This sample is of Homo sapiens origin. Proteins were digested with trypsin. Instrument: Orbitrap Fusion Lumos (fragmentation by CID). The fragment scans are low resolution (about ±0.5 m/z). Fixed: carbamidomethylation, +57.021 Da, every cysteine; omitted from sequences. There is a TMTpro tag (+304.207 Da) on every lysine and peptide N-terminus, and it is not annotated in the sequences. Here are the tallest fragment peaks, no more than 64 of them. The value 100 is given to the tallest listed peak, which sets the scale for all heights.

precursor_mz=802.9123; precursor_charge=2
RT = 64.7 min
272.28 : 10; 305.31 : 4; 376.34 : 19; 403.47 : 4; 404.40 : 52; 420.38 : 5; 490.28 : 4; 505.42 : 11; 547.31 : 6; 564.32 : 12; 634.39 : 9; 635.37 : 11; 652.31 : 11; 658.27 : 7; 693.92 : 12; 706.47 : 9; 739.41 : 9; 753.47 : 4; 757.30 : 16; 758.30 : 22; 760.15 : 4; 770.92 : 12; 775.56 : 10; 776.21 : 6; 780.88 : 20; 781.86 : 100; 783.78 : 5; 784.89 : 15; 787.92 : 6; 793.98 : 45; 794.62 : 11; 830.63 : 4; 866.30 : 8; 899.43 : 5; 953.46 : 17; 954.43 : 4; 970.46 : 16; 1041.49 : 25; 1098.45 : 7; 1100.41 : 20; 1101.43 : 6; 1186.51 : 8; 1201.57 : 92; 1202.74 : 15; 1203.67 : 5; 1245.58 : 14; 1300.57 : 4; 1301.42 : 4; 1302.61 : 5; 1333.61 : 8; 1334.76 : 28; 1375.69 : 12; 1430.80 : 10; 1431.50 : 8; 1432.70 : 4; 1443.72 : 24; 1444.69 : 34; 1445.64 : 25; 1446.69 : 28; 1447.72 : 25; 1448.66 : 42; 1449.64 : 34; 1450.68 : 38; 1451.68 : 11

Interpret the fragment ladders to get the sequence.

The neutral mass of the precursor (m/z 802.9123, 2+) is 1603.810 Da.

y ions, from the C-terminus, starting at water plus a proton (19.018):
y ion 564.32: +545.30 = a gap that may be K(+304.21) + L/I (this step gives no order)
y ion 635.37: +71.05 = A
y ion 706.47: +71.10 = A
y ion 866.30: +159.83 = C(+57.02)
y ion 953.46: +87.16 = S
y ion 1100.41: +146.95 = F
y ion 1201.57: +101.16 = T
What remains between the final y ion and the whole peptide (MH+)? 403.25 = V with the terminal +304.21

Reading the b ions from the N-terminus, with a proton (1.007) as the start:
b1 404.40: +403.39 = V with the terminal +304.21
b2 505.42: +101.02 = T
b3 652.31: +146.89 = F
b4 739.41: +87.10 = S
b5 899.43: +160.02 = C(+57.02)
b6 970.46: +71.03 = A
b7 1041.49: +71.03 = A
b8 1098.45: +56.96 = G
b9 1245.58: +147.13 = F
b10 1302.61: +57.03 = G
b11 1430.80: +128.19 = Q
MH+ less water exceeds the last b ion by 156.01, corresponding to R

The matched peptide is VTFSCAAGFGQR, calculated mass 1603.810 Da.

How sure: confident
Labelled peaks: [(376.34, "a1"), (404.40, "b1"), (490.28, "y4-NH3"), (505.42, "b2"), (547.31, "y5-NH3"), (564.32, "y5"), (634.39, "b3-H2O"), (635.37, "y6"), (652.31, "b3"), (706.47, "y7"), (739.41, "b4"), (793.98, "precursor-H2O++"), (866.30, "y8"), (899.43, "b5"), (953.46, "y9"), (954.43, "y9 isotope"), (970.46, "b6"), (1041.49, "b7"), (1098.45, "b8"), (1100.41, "y10"), (1101.43, "y10 isotope"), (1201.57, "y11"), (1202.74, "y11 isotope"), (1245.58, "b9"), (1302.61, "b10"), (1430.80, "b11")]